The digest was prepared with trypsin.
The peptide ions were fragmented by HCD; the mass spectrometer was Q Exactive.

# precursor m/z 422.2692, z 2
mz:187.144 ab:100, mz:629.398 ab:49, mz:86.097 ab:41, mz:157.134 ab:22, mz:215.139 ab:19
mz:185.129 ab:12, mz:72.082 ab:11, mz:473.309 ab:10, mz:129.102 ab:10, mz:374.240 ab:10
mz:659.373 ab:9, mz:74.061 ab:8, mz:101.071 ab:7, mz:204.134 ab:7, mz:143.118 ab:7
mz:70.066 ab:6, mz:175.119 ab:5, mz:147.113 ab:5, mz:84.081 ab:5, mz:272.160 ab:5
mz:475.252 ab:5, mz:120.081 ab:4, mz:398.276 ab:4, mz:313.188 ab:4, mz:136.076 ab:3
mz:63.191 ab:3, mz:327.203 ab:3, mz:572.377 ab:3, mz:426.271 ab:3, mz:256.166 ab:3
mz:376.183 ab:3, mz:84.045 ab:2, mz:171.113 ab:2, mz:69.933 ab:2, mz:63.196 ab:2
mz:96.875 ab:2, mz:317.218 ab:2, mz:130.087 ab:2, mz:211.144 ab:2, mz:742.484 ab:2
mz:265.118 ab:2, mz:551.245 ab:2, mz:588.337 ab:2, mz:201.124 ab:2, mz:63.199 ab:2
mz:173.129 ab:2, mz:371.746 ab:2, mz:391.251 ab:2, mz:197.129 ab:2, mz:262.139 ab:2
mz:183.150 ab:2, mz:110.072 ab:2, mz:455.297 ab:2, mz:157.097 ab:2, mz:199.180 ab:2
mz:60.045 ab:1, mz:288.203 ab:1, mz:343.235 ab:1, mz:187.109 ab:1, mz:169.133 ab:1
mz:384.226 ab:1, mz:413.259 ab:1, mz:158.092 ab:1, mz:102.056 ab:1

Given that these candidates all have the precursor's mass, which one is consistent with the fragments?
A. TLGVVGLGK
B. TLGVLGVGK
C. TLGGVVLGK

Answer: A
b and y ions matched to peaks: 11 for A, 9 for B and 9 for C.

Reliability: very high, 99%
Peak assignments: 147.11 (y1), 204.13 (y2), 317.22 (y3), 374.24 (y4), 473.31 (y5), 572.38 (y6), 629.40 (y7), 742.48 (y8), 371.75 (y8 2+), 215.14 (b2), 272.16 (b3), 129.10 (y1-H2O), 130.09 (y1-NH3), 187.11 (y2-NH3), 197.13 (b2-H2O), 74.06 (a1), 187.14 (a2), 413.26 (p-H2O 2+), 143.12 (internal LG-CO), 157.10 (internal GV), 171.11 (internal LG), 256.17 (internal GVV), 313.19 (internal GVVG), 327.20 (internal VGLG), 72.08 (imm(V)), 84.08 (imm(K-NH3)), 86.10 (imm(L/I))